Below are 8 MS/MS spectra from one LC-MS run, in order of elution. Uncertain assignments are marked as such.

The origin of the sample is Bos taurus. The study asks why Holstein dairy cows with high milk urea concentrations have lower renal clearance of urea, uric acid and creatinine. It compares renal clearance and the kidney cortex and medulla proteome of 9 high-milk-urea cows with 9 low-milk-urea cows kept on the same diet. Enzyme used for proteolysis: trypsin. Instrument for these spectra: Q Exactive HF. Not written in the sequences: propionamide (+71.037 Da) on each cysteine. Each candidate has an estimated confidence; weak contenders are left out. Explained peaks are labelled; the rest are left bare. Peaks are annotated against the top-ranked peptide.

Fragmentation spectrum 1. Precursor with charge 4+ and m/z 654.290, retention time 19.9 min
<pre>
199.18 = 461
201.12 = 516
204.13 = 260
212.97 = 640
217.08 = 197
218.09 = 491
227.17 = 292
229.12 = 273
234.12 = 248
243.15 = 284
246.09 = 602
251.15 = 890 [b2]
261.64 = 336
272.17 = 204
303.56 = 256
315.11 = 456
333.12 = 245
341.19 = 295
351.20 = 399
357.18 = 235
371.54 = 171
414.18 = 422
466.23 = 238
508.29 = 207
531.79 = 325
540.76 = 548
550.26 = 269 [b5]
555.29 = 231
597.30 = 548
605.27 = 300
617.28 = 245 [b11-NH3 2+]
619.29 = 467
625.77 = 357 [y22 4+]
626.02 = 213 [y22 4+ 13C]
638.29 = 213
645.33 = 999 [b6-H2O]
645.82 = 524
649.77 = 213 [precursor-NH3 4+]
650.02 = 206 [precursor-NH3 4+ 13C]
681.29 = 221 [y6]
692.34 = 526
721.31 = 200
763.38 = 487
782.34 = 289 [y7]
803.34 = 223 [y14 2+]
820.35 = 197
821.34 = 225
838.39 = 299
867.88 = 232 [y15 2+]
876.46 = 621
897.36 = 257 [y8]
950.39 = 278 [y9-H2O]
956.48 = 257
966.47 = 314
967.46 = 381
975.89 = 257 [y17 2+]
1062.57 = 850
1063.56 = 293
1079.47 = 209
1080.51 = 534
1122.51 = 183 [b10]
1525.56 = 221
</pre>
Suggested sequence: LHDSPLTDENKEHEADTANM(ox)SDK via the M+1 peak
Conf.: 0.90
Formula: C105H165N31O45S; Share of listed intensity explained: 24%; Source protein: N-alpha-acetyltransferase 15, NatA auxiliary subunit (NAA15, A0AAA9RY84); Measured neutral mass: 2613.131 Da (M+1 peak)

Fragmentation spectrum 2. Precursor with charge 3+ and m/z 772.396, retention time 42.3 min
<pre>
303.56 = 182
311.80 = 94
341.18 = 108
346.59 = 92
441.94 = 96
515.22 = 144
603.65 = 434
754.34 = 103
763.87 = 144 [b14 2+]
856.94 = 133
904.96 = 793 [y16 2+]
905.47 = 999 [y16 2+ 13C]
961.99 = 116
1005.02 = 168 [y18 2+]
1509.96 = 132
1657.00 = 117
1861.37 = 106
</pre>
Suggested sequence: TGFSLPPQESRPQTQSLSTPR via the M+1 peak
Conf.: 0.45
Competing matches: TGFSLPPQ(deam)ESRPQTQSLSTPR, probability 0.05; something else, probability 0.50
Measured neutral mass: 2314.166 Da (M+1 peak)

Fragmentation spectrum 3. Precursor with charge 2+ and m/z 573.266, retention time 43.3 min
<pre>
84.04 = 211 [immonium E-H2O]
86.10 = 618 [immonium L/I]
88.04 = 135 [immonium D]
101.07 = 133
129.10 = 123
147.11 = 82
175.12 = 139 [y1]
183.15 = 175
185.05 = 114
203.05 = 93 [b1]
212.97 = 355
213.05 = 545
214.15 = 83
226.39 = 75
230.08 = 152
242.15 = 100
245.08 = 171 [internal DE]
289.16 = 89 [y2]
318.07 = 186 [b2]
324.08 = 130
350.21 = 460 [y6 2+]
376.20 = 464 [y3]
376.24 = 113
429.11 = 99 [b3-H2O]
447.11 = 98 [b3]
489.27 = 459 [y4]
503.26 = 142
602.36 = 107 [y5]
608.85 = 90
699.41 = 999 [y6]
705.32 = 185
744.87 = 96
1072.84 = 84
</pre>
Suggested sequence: (fo)-CDEPILSNR
Conf.: 0.90
Formula: C46H76N14O18S; Share of listed intensity explained: 61%; Measured neutral mass: 1144.517 Da

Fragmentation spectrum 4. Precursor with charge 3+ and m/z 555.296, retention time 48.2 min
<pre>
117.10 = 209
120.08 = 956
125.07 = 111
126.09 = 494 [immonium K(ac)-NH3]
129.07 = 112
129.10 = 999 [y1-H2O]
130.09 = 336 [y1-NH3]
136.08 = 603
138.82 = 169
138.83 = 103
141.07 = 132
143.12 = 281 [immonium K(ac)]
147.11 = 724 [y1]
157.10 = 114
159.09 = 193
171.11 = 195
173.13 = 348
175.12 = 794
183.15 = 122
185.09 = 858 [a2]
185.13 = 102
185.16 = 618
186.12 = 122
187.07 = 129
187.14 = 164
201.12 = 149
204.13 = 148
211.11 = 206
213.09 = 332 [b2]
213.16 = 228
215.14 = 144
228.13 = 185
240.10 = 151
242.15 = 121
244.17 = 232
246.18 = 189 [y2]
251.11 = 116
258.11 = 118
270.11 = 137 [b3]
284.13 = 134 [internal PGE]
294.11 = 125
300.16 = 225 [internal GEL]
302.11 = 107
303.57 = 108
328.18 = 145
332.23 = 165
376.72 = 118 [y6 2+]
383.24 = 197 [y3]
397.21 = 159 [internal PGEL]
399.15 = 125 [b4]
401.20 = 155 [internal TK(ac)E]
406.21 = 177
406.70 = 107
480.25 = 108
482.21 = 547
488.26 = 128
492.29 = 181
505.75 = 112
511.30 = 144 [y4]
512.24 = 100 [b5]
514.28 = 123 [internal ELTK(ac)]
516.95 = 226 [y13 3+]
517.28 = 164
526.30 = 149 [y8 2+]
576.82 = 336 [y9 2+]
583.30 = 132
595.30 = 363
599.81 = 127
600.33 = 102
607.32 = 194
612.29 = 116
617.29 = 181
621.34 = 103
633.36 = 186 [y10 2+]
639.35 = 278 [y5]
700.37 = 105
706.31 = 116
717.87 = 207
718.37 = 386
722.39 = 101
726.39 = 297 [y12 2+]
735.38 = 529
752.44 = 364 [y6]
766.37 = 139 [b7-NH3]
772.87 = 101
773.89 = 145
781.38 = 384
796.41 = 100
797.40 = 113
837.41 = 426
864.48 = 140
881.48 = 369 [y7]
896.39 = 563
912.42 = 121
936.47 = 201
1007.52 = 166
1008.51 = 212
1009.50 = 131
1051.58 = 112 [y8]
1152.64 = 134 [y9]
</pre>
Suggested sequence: DPGELTK(ac)ELQQHVK
Conf.: 0.90
Formula: C72H118N20O25; Share of listed intensity explained: 36%; Source protein: Acyl-coenzyme A synthetase ACSM1, mitochondrial (ACSM1, Q9BEA2); Measured neutral mass: 1662.866 Da

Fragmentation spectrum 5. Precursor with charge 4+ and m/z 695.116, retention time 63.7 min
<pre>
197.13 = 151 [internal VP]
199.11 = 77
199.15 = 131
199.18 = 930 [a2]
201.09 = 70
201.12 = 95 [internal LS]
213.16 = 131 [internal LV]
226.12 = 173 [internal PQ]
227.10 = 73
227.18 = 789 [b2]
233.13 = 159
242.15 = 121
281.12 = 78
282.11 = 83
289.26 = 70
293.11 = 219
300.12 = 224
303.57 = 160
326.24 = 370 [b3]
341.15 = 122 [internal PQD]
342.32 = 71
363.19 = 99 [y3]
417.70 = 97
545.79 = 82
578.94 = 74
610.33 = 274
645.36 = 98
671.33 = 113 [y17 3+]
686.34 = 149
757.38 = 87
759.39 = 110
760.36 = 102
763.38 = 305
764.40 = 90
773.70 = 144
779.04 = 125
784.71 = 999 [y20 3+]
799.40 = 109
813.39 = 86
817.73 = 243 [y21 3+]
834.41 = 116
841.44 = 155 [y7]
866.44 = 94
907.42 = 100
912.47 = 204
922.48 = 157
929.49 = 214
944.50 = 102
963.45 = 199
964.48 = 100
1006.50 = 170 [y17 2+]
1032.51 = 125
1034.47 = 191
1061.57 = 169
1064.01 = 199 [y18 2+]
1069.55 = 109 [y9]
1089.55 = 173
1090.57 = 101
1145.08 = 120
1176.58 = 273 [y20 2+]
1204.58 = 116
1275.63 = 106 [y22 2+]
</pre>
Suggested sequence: LLVVPQDGSHWLSM(ox)KDIVEHLSEK via the M+1 peak
Conf.: 0.75
Competing matches: LLVVPQDGSHW(ox)LSMKDIVEHLSEK via the M+1 peak, probability 0.10
Source protein: UDP-glucuronosyltransferase (UGT1A6, O18736); Measured neutral mass: 2776.435 Da (M+1 peak)

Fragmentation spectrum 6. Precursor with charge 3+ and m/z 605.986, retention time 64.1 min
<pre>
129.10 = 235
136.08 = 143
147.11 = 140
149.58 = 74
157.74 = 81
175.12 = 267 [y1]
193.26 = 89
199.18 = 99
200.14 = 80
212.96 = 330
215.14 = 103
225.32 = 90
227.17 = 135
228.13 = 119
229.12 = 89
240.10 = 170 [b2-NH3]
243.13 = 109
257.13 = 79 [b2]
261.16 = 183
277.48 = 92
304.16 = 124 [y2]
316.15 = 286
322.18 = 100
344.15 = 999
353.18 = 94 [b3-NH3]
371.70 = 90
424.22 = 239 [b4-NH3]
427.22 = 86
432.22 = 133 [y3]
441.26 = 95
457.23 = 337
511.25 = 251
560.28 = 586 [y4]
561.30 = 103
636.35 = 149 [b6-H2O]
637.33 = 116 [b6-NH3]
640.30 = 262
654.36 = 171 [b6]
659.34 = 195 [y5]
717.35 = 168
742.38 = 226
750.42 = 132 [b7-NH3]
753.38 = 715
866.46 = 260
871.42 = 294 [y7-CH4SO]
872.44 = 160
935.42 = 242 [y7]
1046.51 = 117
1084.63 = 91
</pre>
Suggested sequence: QQLAVNLLEM(ox)VQQER via the M+1 peak
Conf.: 0.99
Formula: C76H131N23O26S; Share of listed intensity explained: 31%; Source protein: Focadhesin (FOCAD, A0A3Q1MN26); Measured neutral mass: 1814.936 Da (M+1 peak)

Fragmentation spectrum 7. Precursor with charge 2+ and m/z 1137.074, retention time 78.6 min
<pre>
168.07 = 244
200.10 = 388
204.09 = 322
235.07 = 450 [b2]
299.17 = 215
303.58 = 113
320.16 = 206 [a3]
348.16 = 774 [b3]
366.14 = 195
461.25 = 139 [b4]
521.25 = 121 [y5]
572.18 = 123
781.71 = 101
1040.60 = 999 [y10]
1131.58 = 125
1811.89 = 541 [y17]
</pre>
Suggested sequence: M(ox)SLLPDDEDSLPPLLVTSGEK via the M+1 peak
Conf.: 0.90
Formula: C98H162N22O37S; Share of listed intensity explained: 64%; Source protein: Zinc finger FYVE domain-containing protein 16 (ZFYVE16, E1BEG4); Measured neutral mass: 2272.133 Da (M+1 peak)

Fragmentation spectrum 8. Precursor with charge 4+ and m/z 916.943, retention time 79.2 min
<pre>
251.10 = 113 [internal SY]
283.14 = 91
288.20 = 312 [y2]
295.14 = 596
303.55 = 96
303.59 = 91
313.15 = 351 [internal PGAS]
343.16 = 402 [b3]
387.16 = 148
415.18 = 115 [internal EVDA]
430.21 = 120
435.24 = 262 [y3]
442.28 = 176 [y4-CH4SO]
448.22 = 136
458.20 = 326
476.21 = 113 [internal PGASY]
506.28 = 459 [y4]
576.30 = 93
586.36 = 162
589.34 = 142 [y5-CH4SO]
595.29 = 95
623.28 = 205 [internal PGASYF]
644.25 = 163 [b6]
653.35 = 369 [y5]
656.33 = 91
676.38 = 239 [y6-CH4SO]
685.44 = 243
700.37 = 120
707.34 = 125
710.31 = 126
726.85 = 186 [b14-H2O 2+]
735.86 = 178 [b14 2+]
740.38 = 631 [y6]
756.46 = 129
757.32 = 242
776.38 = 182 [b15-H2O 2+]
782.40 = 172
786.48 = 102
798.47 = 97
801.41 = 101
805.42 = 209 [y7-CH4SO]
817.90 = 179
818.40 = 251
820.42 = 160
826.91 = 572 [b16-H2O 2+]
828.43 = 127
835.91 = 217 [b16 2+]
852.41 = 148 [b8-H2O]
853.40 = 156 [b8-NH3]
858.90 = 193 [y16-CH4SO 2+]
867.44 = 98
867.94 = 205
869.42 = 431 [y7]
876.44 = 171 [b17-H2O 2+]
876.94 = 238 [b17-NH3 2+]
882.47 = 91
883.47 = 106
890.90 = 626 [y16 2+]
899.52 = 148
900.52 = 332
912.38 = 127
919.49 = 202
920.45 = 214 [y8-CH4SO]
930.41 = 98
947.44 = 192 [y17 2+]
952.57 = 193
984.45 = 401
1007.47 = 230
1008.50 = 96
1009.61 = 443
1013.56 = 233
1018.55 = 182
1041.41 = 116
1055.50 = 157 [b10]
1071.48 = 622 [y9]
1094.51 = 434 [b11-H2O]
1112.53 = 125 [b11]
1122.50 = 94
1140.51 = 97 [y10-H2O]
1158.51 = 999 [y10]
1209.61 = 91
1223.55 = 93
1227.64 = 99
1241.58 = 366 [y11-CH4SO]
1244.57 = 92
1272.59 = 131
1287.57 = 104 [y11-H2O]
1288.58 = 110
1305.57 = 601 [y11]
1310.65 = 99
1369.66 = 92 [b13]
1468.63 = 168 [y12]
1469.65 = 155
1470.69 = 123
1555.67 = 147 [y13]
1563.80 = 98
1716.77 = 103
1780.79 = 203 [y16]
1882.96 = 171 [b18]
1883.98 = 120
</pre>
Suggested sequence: NEVDADLINAGKETVTVLPGASYFSSDESFAM(ox)IR via the M+2 peak
Conf.: 0.99
Formula: C159H248N40O57S; Share of listed intensity explained: 58%; Source protein: Succinyl-CoA:3-ketoacid-coenzyme A transferase (OXCT1, A0A3Q1LIX4); Measured neutral mass: 3663.743 Da (M+2 peak)